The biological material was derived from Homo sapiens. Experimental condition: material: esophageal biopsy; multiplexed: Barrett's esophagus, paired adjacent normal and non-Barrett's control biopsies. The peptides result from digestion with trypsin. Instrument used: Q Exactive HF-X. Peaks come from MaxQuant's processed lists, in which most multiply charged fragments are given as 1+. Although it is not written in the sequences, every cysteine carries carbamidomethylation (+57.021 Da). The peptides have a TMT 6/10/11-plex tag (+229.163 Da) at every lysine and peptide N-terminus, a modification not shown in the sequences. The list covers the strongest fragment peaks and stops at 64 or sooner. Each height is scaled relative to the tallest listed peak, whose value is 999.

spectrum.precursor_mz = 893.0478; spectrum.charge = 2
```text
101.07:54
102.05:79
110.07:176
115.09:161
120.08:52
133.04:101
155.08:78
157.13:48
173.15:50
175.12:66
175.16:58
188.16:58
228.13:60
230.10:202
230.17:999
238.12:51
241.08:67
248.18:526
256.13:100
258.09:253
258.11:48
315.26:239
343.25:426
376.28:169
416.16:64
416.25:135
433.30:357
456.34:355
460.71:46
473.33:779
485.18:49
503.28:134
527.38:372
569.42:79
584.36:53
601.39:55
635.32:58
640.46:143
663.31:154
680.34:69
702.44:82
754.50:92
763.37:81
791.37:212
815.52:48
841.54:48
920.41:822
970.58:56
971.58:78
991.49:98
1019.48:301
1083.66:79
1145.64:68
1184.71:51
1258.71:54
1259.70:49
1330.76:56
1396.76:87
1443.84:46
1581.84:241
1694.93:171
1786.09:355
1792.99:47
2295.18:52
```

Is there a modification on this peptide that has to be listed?
No reportable modification.

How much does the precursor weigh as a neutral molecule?
From (m/z − 1.00728) × 2 we get 1784.081 Da.

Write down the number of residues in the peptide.
It contains 12 residues.

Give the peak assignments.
[(376.28, "y(1)"), (473.33, "y(2)"), (601.39, "y(3)"), (702.44, "y(4)"), (815.52, "y(5)"), (1145.64, "y(8)"), (1258.71, "y(9)"), (343.25, "b(1)"), (456.34, "b(2)"), (527.38, "b(3)"), (640.46, "b(4)"), (754.50, "b(5)"), (841.54, "b(6)"), (970.58, "b(7)"), (1083.66, "b(8)"), (1184.71, "b(9)"), (584.36, "y(3)-NH3"), (315.26, "a(1)"), (101.07, "imm. Q"), (102.05, "imm. E"), (230.17, "tag ion")]

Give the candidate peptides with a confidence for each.
1) IIAINSELTQPK: 0.99

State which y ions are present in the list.
y1, y2, y3, y4, y5, y8 and y9.